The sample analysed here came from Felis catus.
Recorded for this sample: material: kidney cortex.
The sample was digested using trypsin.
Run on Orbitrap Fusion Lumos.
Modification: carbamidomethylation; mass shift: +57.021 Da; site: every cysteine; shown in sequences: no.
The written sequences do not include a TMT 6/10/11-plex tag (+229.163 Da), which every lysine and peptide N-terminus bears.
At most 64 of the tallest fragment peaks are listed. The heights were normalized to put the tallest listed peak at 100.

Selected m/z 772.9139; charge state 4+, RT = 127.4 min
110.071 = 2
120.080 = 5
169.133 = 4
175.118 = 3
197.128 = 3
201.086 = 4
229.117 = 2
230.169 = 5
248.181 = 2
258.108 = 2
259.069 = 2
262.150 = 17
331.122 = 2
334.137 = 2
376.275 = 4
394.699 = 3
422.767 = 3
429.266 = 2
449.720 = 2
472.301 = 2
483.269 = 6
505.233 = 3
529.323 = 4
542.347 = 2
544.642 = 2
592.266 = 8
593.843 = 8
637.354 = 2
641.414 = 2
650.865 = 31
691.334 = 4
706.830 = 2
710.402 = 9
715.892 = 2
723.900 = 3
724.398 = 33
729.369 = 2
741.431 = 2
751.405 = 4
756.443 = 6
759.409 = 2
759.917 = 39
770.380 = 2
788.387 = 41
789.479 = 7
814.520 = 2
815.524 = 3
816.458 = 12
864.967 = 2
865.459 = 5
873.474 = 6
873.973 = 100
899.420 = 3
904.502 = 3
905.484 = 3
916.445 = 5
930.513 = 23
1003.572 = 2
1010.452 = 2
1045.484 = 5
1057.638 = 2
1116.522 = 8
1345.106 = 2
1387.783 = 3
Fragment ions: b11++ at 873.97 | y8 at 788.39 | b9++ at 759.92 | b8++ at 724.40 | b7++ at 650.87 | b12++ at 930.51 | y2 at 262.15 | b10++ at 816.46 | b6++ at 593.84 | y11 at 1116.52 | y6 at 592.27 | Imm-F at 120.08 | b11-NH3++ at 865.46 | y9 at 916.45 | tag ion at 230.17 | y10 at 1045.48 | b9-NH3++ at 751.41 | y7 at 691.33 | int(PV-CO) at 169.13 | b5++ at 529.32 | int(AE) at 201.09 | y9-NH3 at 899.42 | b3++ at 422.77 | y8++ at 394.70 | y5 at 505.23 | int(PV) at 197.13 | y1 at 175.12 | y9-H2O++ at 449.72 | y8-H2O at 770.38 | b8-NH3++ at 715.89 | b4++ at 472.30 | int(EV) at 229.12 | b11-H2O++ at 864.97 | int(EQ) at 258.11 | y14++ at 729.37 | int(SGAD) at 331.12 | b5 at 1057.64
First choice: QKEVNENFAIDLIAEQPVSGADSR (0.99)
Molecular formula: C128[13C]8H220N34[15N]2O45; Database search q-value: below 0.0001; Taxon: Felis catus; Neutral mass: 3087.626 Da; Residues the ladder does not order: Q1-E3, G20-D22